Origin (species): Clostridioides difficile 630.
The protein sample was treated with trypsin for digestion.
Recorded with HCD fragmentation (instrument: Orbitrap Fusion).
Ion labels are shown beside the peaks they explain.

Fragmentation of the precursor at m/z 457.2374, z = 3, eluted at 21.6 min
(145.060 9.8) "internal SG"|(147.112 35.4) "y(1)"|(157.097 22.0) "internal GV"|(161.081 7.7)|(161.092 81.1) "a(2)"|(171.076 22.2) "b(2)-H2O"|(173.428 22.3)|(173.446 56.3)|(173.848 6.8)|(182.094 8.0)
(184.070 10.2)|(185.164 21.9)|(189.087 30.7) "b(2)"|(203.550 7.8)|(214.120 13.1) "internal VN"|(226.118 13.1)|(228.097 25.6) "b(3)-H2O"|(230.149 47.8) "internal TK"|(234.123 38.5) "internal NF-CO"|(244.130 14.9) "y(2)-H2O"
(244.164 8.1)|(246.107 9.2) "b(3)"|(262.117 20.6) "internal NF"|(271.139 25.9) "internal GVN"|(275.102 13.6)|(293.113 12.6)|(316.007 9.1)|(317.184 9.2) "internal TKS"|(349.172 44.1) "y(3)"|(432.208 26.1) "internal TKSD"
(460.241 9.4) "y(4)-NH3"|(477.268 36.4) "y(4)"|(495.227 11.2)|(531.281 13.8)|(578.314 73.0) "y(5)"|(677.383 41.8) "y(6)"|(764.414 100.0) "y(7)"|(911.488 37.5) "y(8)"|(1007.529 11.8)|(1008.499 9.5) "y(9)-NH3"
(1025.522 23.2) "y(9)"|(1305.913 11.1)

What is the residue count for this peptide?
13 residues in total.

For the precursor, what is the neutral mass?
1368.690 Da, where the mass equals 3 times (m/z − 1.00728).

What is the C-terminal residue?
K, that is, lysine.

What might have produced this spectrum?
TSGVNFSVTKSDK
Reliability: confident, 99%

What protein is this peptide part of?
Transcriptional regulator, TRAP family (CD630_31580, Q184Z7), residues 210 to 222.

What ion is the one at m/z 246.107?
It is b(3) at m/z 246.107: the first 3 residues (TSG), charge 1+.